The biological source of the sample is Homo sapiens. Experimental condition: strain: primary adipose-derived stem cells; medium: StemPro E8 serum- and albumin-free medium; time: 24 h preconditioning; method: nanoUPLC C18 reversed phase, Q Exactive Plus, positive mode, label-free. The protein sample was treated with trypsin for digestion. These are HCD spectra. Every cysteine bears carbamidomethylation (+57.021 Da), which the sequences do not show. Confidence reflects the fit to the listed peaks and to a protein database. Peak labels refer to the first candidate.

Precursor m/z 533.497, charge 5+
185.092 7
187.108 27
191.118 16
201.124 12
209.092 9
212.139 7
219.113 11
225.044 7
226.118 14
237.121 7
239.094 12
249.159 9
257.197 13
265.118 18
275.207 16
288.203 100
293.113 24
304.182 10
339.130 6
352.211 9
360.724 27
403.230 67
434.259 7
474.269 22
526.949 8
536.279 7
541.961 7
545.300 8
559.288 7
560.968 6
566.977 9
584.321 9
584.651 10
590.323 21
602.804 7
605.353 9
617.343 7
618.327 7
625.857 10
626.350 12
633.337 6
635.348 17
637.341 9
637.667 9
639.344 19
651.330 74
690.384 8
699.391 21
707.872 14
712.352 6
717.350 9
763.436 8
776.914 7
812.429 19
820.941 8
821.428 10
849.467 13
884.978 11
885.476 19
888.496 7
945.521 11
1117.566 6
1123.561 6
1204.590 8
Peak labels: y2+ +KK 275.207, y6+++ 249.159, y9++ +WRY 625.857, y10++ +F 699.391, y11++ +K 763.436, y12++ +D 820.941, y13++ +G 849.467, y14++ +A 884.978, y14+++ 590.323, y15+++ +F 639.344, b5+ 635.348, y2-H2O+ 257.197, y10-H2O++ 690.384, y12-NH3++ 812.429, b2-NH3+ 226.118, b5-H2O+ 617.343, b5-NH3+ 618.327, y14++ iso1 885.476
Proposed peptides:
* NKKTYIFAGDKFWRYNEVKKK (almost certain)
Mods: none
Molecular formula: C126H191N33O31
Theoretical neutral mass: 2662.4384 Da
Matched intensity: 26%
Bonds covered: 10 of 20
Protein: 72 kDa type IV collagenase (MMP2, P08253)
Residues: 577-597
Order not fixed by the main ion series: N1-Y5, W13-Y15, N16-K19